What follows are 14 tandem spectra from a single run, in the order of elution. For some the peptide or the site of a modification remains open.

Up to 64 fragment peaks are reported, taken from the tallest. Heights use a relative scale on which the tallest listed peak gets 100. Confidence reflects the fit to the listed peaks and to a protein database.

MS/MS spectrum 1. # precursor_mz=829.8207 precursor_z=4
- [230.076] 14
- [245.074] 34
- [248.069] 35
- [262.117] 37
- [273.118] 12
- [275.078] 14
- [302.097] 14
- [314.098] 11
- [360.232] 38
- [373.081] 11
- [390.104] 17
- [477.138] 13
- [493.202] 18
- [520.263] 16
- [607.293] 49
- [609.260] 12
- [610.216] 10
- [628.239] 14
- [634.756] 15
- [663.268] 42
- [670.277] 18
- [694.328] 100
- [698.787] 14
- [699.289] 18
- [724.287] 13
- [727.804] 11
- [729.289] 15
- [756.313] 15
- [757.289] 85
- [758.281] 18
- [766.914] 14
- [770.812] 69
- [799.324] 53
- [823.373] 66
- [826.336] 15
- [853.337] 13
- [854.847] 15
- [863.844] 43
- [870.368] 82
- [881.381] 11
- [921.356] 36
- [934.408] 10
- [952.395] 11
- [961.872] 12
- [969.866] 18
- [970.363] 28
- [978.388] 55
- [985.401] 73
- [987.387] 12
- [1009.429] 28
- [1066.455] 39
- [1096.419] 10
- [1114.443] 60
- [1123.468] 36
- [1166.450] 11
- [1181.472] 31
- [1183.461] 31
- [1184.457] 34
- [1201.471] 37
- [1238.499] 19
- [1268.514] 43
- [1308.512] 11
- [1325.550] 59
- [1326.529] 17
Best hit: FNNDHEIDESC[+57.0215]NDESNASDNE[+57.0215]ESSC[+57.0215]GKR (45%); or FNNDHEIDESC[+57.0215]NDESNASD[+57.0215]NEESSC[+57.0215]GKR (15%); or FNNDHEIDESC[+57.0215]NDE[+57.0215]SNASDNEESSC[+57.0215]GKR (10%)
Neutral mass: 3315.254 Da
Fragment ions, taking the likeliest candidate: 230.076 = internal-ND; 245.074 = internal-DE; 248.069 = internal-SC[+57.0215]; 262.117 = b2; 273.118 = internal-SNA; 275.078 = internal-C[+57.0215]N; 360.232 = y3; 390.104 = internal-C[+57.0215]ND; 477.138 = internal-SC[+57.0215]ND; 493.202 = b8++; 520.263 = y4; 607.293 = y5; 628.239 = b5; 663.268 = y11++; 694.328 = y6; 698.787 = y12++; 699.289 = y12++ isotope; 729.289 = a6; 757.289 = b6; 799.324 = y14++; 823.373 = y7; 853.337 = b7-NH3; 854.847 = y15-H2O++; 863.844 = y15++; 870.368 = b7; 921.356 = y16++; 969.866 = y17-NH3++; 970.363 = y17-NH3++ isotope; 978.388 = y17++; 985.401 = b8; 1009.429 = y8; 1096.419 = b9-H2O; 1114.443 = b9; 1123.468 = y9; 1183.461 = b10-H2O; 1184.457 = b10-NH3; 1201.471 = b10; 1238.499 = y10; 1308.512 = y11-NH3

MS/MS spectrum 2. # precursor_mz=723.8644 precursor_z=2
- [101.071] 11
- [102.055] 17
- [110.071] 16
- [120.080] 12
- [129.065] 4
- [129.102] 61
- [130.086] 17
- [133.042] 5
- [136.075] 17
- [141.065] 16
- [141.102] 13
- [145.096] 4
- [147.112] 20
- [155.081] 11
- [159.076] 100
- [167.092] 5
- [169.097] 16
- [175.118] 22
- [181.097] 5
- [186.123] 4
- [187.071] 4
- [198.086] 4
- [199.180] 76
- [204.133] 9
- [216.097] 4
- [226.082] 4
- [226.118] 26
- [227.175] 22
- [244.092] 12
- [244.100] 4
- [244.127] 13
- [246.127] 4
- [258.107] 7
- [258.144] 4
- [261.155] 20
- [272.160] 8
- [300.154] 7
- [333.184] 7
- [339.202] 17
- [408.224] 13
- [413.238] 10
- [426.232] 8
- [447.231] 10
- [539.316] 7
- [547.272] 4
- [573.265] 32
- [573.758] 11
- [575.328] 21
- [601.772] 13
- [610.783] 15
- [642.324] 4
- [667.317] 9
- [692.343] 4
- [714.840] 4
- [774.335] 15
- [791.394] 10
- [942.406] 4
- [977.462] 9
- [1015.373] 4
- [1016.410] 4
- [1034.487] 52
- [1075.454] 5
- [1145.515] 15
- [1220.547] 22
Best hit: LLE[+57.0215]GGETDKWNK (75%)
Neutral mass: 1445.714 Da
Fragment ions: 102.055 = immonium E; 129.102 = y1-H2O; 130.086 = y1-NH3; 147.112 = y1; 199.180 = a2; 226.082 = internal-GGE-H2O; 227.175 = b2; 244.092 = internal-GGE; 244.127 = y2-NH3; 261.155 = y2; 413.238 = b3; 447.231 = y3; 575.328 = y4; 601.772 = y10-H2O++; 610.783 = y10++; 667.317 = y11++; 791.394 = y6; 977.462 = y8; 1034.487 = y9; 1220.547 = y10

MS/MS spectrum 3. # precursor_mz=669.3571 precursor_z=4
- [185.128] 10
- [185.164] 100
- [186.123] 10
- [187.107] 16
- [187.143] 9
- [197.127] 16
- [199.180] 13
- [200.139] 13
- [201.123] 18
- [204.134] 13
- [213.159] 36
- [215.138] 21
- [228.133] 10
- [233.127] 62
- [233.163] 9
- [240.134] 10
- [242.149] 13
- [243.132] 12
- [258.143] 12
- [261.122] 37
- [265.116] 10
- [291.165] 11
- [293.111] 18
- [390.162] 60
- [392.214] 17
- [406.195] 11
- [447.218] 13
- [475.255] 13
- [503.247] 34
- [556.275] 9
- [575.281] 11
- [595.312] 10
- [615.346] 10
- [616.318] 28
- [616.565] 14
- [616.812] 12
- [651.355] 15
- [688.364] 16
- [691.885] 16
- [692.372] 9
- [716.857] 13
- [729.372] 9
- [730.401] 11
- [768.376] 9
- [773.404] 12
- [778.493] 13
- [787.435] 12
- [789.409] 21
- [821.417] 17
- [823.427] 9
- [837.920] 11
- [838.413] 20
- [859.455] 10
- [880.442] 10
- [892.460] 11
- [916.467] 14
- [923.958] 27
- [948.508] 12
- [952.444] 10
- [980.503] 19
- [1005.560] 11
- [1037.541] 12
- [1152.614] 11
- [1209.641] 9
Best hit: LVPYEIISDKDKPM[+15.9949]IEVIQNE[+57.0215]K (25%); or LVPYEIISDKDKPM[+15.9949]IEVIQNEK[+57.0215] (10%)
Neutral mass: 2673.399 Da
Fragment ions, taking the likeliest candidate: 185.164 = a2; 213.159 = b2; 390.162 = internal-PYE; 406.195 = internal-YEI; 447.218 = y3; 503.247 = internal-PYEI; 575.281 = y4; 616.318 = y15+++; 688.364 = y5; 692.372 = b12-H2O++; 787.435 = y6; 821.417 = y20+++; 823.427 = b14++; 880.442 = y14++; 916.467 = y7; 923.958 = y15++; 948.508 = y16-CH4SO++; 980.503 = y16++; 1209.641 = y10-CH4SO

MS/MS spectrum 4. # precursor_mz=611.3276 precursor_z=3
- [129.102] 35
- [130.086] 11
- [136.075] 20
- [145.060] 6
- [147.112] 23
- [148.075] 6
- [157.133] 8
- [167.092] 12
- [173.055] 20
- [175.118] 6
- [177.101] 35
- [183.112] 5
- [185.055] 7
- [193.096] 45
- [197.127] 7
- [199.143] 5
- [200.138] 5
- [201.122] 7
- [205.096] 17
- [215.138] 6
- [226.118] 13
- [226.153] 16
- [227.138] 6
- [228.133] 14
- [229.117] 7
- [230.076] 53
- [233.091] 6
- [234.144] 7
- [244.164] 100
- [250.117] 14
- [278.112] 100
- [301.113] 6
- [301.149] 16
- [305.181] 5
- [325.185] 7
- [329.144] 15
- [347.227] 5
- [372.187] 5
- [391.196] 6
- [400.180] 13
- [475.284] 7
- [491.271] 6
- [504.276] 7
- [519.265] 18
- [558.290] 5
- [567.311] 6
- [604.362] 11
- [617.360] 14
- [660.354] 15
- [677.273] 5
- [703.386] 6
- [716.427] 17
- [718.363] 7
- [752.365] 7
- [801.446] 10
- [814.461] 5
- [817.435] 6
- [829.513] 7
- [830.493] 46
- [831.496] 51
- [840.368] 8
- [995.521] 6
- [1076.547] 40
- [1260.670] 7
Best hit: DGGVAIPQVH[+57.0215]PVVFDPK (90%)
Matched intensity: 39% | Bonds covered: 9 of 16 | Neutral mass: 1830.961 Da | Residues the ladder does not order: D1-G2, P7-V9, P11-D15
Fragment ions: 129.102 = y1-H2O; 130.086 = y1-NH3; 145.060 = a2; 147.112 = y1; 173.055 = b2; 226.153 = y2-H2O; 227.138 = y2-NH3; 228.133 = internal-GVA; 230.076 = b3; 244.164 = y2; 301.149 = a4; 325.185 = internal-PQV; 329.144 = b4; 372.187 = a5; 400.180 = b5; 519.265 = internal-PQVH[+57.0215]; 558.290 = internal-PVVFD; 660.354 = y11++; 801.446 = y7; 995.521 = y8

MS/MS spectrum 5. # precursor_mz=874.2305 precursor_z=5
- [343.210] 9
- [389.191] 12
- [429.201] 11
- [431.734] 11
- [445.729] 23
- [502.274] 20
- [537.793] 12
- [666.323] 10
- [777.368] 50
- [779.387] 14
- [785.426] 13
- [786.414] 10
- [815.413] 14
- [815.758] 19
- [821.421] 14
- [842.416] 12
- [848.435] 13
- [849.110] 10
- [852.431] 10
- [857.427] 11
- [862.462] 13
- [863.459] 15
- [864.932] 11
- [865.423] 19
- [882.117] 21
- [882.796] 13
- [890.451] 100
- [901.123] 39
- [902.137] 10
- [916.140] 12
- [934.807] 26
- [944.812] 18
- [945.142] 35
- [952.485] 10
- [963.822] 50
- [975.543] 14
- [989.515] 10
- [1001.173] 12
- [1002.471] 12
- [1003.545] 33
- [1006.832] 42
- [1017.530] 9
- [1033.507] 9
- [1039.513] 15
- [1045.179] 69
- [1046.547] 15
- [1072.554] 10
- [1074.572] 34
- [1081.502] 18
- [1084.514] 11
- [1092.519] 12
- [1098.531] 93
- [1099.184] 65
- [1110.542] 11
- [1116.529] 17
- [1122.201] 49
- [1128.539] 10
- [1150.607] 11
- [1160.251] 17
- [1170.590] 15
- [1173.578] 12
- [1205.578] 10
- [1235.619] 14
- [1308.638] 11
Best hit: no peptide assigned
Neutral mass: 4366.116 Da

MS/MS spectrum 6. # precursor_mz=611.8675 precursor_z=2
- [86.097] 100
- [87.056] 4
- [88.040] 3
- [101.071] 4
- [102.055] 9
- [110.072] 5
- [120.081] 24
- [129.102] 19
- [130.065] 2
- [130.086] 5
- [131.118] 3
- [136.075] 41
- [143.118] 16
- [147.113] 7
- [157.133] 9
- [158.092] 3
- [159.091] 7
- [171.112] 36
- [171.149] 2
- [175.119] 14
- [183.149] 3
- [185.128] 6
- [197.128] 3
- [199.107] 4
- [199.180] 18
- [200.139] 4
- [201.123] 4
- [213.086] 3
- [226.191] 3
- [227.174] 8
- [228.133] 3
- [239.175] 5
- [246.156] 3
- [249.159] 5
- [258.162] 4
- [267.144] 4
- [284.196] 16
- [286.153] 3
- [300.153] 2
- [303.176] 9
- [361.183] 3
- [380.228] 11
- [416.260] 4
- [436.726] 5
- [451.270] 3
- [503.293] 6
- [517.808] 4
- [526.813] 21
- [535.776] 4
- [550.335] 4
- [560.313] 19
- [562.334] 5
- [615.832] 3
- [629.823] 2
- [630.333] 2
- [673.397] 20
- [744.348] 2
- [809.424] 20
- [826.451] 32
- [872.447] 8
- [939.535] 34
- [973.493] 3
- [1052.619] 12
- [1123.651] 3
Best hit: VALLH[+15.9949]LGSLGAR (90%)
Matched intensity: 69% | Bonds covered: 11 of 11 | Neutral mass: 1221.720 Da | Residues the ladder does not order: none
Fragment ions: 86.097 = immonium L/I; 110.072 = immonium H; 143.118 = a2; 157.133 = internal-AL-CO; 158.092 = y1-NH3; 171.112 = b2; 175.119 = y1; 185.128 = internal-AL; 199.180 = internal-LL-CO; 201.123 = internal-SL; 227.174 = internal-LL; 246.156 = y2; 267.144 = internal-LH[+15.9949]; 284.196 = b3; 286.153 = y3-NH3; 303.176 = y3; 380.228 = internal-LLH[+15.9949]; 416.260 = y4; 503.293 = y5; 517.808 = y10-H2O++; 526.813 = y10++; 550.335 = b5; 560.313 = y6; 562.334 = y11++; 673.397 = y7; 809.424 = y8-NH3; 826.451 = y8; 939.535 = y9; 1052.619 = y10; 1123.651 = y11

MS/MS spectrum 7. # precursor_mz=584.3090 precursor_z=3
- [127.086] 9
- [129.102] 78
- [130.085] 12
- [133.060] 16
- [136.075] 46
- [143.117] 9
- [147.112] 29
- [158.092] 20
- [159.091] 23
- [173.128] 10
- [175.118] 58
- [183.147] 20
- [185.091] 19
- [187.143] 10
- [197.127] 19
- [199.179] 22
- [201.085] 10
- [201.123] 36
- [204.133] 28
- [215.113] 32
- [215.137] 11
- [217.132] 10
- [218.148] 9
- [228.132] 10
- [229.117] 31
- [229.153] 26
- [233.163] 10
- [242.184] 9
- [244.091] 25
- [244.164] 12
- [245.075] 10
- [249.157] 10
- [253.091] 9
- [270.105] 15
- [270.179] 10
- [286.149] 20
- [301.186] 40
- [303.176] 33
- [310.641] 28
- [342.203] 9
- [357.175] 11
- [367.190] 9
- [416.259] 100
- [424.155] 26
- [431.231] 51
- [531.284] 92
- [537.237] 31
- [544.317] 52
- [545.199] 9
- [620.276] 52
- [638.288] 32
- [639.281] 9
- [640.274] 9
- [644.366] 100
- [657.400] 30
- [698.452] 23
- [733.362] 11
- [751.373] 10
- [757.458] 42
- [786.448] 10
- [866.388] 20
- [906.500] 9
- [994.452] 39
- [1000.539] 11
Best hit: not identified
Neutral mass: 1749.905 Da

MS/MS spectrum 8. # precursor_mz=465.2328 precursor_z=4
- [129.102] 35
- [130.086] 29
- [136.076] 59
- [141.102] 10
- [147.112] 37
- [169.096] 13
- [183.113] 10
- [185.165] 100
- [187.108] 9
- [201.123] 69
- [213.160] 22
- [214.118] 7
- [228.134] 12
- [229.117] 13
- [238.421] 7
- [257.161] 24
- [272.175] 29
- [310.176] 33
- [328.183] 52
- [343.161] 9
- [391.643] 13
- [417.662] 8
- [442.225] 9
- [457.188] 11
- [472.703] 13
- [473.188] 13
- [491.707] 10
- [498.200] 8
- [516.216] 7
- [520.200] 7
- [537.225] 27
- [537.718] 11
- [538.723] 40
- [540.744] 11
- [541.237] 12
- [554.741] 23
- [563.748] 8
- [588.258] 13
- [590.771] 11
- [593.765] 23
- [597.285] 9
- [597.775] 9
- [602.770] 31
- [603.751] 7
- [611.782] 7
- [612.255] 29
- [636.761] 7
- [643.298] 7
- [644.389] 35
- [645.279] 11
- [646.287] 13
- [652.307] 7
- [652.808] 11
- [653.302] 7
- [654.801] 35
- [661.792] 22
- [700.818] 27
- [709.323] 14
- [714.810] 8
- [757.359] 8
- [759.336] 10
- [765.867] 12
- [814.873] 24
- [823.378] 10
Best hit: LVDLNVIEQC[+57.0215]VNLYK + a calcium ion in place of two protons (+37.947 Da) (site open) (90%)
Neutral mass: 1856.902 Da
Fragment ions: 129.102 = y1-H2O; 130.086 = y1-NH3; 136.076 = immonium Y; 147.112 = y1; 185.165 = a2; 201.123 = internal-DL-CO; 213.160 = b2; 214.118 = internal-NV; 228.134 = internal-LN; 229.117 = internal-DL; 310.176 = y2; 328.183 = b3; 343.161 = internal-DLN; 442.225 = internal-VDLN; 537.225 = y8-H2O++; 537.718 = y8-NH3++; 593.765 = y9-H2O++; 602.770 = y9++; 643.298 = y10-H2O++; 652.307 = y10++; 652.808 = y10++ isotope; 700.818 = y11-NH3++; 709.323 = y11++; 757.359 = y12-NH3++; 765.867 = y12++; 814.873 = y13-NH3++; 823.378 = y13++

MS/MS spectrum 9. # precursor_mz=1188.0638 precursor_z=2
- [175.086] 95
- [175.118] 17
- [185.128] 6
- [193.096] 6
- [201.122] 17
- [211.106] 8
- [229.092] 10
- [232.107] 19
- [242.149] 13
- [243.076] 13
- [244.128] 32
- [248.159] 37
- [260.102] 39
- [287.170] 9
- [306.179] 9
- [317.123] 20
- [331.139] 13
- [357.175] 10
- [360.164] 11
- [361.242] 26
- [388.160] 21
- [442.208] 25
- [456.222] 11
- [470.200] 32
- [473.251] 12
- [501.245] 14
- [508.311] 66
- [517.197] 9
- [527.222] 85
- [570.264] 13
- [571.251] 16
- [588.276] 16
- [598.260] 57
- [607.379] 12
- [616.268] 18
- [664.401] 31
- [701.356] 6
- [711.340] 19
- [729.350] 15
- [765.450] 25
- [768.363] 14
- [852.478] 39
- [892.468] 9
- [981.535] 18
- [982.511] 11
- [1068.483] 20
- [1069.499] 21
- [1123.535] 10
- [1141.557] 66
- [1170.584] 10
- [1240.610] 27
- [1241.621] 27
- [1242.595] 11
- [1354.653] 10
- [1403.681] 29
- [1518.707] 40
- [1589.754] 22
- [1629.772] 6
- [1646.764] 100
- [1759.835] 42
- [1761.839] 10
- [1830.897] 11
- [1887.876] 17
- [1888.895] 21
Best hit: EVGW[+15.9949]GALGADYVC[+57.0215]ESTGVFLTK (70%)
Neutral mass: 2374.113 Da
Fragment ions: 185.128 = internal-AL; 201.122 = a2; 211.106 = b2-H2O; 232.107 = internal-GW[+15.9949]-CO; 242.149 = internal-GAL; 248.159 = y2; 260.102 = internal-GW[+15.9949]; 317.123 = internal-GW[+15.9949]G; 331.139 = internal-W[+15.9949]GA; 357.175 = internal-LGAD; 361.242 = y3; 388.160 = internal-GW[+15.9949]GA; 470.200 = b4-H2O; 508.311 = y4; 527.222 = b5-H2O; 588.276 = a6; 598.260 = b6-H2O; 607.379 = y5; 616.268 = b6; 664.401 = y6; 701.356 = a7; 711.340 = b7-H2O; 729.350 = b7; 765.450 = y7; 768.363 = b8-H2O; 852.478 = y8; 981.535 = y9; 1123.535 = y21++; 1141.557 = y10; 1240.610 = y11; 1241.621 = y11 isotope; 1403.681 = y12; 1518.707 = y13; 1589.754 = y14; 1646.764 = y15; 1759.835 = y16; 1830.897 = y17

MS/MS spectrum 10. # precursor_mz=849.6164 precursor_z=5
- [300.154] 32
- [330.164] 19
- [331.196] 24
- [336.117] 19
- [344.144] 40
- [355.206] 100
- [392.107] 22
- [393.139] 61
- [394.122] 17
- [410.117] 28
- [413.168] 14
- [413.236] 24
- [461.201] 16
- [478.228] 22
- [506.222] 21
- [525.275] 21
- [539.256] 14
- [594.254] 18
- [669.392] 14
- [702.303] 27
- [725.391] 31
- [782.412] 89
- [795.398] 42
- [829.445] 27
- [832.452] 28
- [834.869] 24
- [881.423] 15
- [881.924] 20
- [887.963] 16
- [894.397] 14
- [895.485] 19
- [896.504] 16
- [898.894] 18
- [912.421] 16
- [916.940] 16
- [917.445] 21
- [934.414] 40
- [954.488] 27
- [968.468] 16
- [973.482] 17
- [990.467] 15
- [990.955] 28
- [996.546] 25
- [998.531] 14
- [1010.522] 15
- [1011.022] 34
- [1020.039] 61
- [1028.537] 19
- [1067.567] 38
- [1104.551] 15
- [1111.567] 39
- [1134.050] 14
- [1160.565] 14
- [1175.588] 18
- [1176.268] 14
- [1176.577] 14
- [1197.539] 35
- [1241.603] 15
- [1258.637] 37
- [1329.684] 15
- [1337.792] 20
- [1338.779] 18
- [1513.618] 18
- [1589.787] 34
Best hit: GGYDLDVSELFDGNNKFIADKLAGDPAYFDTLGTVH[+57.0215]SPK (40%)
Neutral mass: 4243.046 Da
Fragment ions: 300.154 = internal-IAD; 330.164 = internal-SEL; 331.196 = y3; 336.117 = internal-GYD; 344.144 = internal-DLD; 393.139 = b4; 478.228 = a5; 506.222 = b5; 525.275 = y4; 594.254 = internal-PAYFD; 702.303 = b7-H2O; 725.391 = y6; 782.412 = y7; 795.398 = y14++; 881.423 = y16++; 881.924 = y16++ isotope; 916.940 = y17++; 917.445 = y17++ isotope; 973.482 = y18++; 996.546 = y9; 1111.567 = y10; 1175.588 = y32+++; 1241.603 = y11-NH3; 1258.637 = y11; 1589.787 = y14

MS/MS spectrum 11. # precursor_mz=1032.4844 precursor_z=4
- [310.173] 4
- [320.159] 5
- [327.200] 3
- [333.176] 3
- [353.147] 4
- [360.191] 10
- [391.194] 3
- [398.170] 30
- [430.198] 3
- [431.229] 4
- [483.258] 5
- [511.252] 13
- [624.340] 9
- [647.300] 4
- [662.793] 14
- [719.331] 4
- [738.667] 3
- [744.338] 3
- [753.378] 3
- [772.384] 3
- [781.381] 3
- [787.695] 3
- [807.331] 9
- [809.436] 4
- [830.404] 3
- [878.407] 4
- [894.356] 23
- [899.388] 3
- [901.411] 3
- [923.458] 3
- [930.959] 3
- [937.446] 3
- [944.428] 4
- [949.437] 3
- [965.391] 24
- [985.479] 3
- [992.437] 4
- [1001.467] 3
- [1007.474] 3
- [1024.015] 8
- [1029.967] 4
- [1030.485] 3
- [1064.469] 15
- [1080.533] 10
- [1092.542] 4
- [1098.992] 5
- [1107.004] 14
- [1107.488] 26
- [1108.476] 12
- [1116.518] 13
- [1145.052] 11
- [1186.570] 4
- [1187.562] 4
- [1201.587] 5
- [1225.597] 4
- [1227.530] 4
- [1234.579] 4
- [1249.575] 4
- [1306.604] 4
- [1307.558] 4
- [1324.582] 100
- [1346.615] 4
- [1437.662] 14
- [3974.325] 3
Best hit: YAYIIEND[+57.0215]GFTEKAEAEGATFAAAVLPYVASC[+57.0215]NAEDAK (10%); or YAYIIENDGFTE[+57.0215]KAEAEGATFAAAVLPYVASC[+57.0215]NAEDAK (10%); or YAYIIENDGFTEKAE[+57.0215]AEGATFAAAVLPYVASC[+57.0215]NAEDAK (10%)
Neutral mass: 4125.908 Da
Fragment ions, taking the likeliest candidate: 320.159 = internal-ATF; 333.176 = y3; 360.191 = internal-PYV; 391.194 = internal-ATFA; 398.170 = b3; 431.229 = internal-PYVA; 483.258 = a4; 511.252 = b4; 624.340 = b5; 647.300 = y6; 662.793 = y12++; 719.331 = y13++; 753.378 = b6; 807.331 = y7; 894.356 = y8; 901.411 = b15++; 965.391 = y9; 992.437 = b17-H2O++; 1001.467 = b17++; 1029.967 = b18++; 1064.469 = y10; 1107.004 = b20-H2O++; 1107.488 = b20-NH3++; 1227.530 = y11; 1307.558 = y12-NH3; 1324.582 = y12; 1437.662 = y13

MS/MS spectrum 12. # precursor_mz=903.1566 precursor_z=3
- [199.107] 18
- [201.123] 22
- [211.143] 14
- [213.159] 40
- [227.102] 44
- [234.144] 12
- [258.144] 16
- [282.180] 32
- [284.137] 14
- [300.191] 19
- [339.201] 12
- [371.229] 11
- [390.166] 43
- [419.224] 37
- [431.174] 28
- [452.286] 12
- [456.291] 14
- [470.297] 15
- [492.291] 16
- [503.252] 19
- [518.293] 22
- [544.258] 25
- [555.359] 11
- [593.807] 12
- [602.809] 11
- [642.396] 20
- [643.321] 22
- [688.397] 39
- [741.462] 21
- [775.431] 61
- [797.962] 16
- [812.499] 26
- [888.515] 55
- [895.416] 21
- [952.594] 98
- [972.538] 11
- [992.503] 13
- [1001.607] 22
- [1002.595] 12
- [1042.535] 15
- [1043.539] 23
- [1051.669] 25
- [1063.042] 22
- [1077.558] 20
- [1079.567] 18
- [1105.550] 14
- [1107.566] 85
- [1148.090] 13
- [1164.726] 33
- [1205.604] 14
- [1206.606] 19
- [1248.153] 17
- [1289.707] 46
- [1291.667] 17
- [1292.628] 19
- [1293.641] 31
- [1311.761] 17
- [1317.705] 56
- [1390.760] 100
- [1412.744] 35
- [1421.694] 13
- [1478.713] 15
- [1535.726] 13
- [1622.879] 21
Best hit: VISLGIGDTTQPIPEYILSGLVGGASK and a sodium ion in place of a proton (+21.982 Da), position not fixed by the fragments (90%)
Neutral mass: 2706.448 Da
Fragment ions: 199.107 = internal-PE-CO; 201.123 = internal-IS; 211.143 = internal-PI; 213.159 = b2; 227.102 = internal-PE; 234.144 = y2; 258.144 = internal-SLG; 282.180 = b3-H2O; 300.191 = b3; 339.201 = internal-QPI; 371.229 = internal-ISLG; 390.166 = internal-PEY; 419.224 = y5; 452.286 = b5-H2O; 470.297 = b5; 503.252 = internal-IPEY; 518.293 = y6; 688.397 = y8; 775.431 = y9; 888.515 = y10; 1001.607 = y11; 1063.042 = y21++; 1079.567 = a11; 1107.566 = b11; 1148.090 = y23++; 1248.153 = y25++; 1289.707 = a13; 1317.705 = b13; 1390.760 = y14

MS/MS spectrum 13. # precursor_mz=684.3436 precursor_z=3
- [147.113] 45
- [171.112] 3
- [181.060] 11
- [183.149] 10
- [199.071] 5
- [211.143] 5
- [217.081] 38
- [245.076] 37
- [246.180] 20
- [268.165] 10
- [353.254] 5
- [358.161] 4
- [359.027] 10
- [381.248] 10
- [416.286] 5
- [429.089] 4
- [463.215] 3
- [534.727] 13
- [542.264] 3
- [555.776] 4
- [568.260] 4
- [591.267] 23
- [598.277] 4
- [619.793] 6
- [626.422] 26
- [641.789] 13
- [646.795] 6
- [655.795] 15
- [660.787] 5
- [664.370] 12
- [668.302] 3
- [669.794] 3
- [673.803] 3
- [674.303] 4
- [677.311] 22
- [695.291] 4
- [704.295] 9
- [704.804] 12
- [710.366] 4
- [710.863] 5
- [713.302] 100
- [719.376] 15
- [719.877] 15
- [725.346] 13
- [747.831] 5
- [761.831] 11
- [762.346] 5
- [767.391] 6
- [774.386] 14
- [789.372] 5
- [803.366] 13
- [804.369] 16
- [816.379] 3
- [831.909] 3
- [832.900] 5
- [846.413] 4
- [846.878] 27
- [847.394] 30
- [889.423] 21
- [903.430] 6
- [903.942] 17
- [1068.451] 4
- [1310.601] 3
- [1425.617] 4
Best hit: DELGAQPPLGFFDPLGLVK + a calcium ion in place of two protons (+37.947 Da) (site open) (40%)
Neutral mass: 2050.009 Da
Fragment ions: 147.113 = y1; 217.081 = a2; 245.076 = b2; 246.180 = y2; 268.165 = internal-PLG; 358.161 = b3; 381.248 = internal-PLGL; 416.286 = y4; 626.422 = y6; 710.366 = y13-H2O++; 710.863 = y13-NH3++; 719.376 = y13++; 719.877 = y13++ isotope

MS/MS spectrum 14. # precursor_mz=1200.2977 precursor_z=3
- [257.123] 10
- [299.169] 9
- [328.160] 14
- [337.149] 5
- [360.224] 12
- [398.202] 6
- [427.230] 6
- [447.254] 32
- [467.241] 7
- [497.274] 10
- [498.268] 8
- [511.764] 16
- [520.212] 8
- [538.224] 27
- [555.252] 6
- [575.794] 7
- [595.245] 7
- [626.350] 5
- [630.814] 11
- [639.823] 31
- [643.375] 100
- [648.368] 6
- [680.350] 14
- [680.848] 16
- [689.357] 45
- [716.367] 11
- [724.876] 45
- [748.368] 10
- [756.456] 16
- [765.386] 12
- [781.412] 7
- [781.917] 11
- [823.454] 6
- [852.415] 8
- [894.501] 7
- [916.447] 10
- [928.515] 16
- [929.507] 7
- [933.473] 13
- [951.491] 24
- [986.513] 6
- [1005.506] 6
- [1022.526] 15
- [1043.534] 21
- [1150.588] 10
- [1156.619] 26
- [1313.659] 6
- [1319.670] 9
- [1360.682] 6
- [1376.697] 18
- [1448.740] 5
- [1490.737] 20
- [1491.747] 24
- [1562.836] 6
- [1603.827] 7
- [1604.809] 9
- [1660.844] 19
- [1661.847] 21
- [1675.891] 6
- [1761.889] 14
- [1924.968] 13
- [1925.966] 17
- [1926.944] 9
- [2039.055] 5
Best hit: QPQNSPLSVAQQVALIYTGINGYLDD[+57.0215]LPVSNVK (70%)
Neutral mass: 3597.871 Da
Fragment ions: 257.123 = internal-QQ; 299.169 = internal-VAQ; 328.160 = internal-AQQ; 337.149 = b3-NH3; 360.224 = y3; 398.202 = internal-PVSN; 427.230 = internal-VAQQ; 447.254 = y4; 538.224 = b5-NH3; 555.252 = b5; 626.350 = y6-NH3; 643.375 = y6; 680.350 = y12-NH3++; 680.848 = y12-NH3++ isotope; 748.368 = b7-NH3; 756.456 = y7; 765.386 = b7; 852.415 = b8; 928.515 = y8; 933.473 = b9-H2O; 951.491 = b9; 1005.506 = b10-NH3; 1022.526 = b10; 1043.534 = y9; 1150.588 = b11; 1156.619 = y10; 1319.670 = y11; 1360.682 = b13-NH3; 1376.697 = y12; 1448.740 = b14; 1490.737 = y13; 1491.747 = y13 isotope; 1603.827 = y14; 1660.844 = y15; 1661.847 = y15 isotope; 1761.889 = y16; 1924.968 = y17; 1925.966 = y17 isotope

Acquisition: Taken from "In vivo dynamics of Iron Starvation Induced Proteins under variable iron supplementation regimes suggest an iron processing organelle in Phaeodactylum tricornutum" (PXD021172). Species sampled: Phaeodactylum tricornutum. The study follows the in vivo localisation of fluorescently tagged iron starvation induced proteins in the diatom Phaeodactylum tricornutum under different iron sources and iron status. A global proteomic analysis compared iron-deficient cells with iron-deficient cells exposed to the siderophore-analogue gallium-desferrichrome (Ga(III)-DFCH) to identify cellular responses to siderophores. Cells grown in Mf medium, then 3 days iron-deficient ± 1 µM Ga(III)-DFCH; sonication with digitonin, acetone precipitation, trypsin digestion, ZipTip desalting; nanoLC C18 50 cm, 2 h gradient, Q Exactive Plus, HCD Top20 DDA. Proteins were digested with trypsin. These spectra were measured on Q Exactive Plus.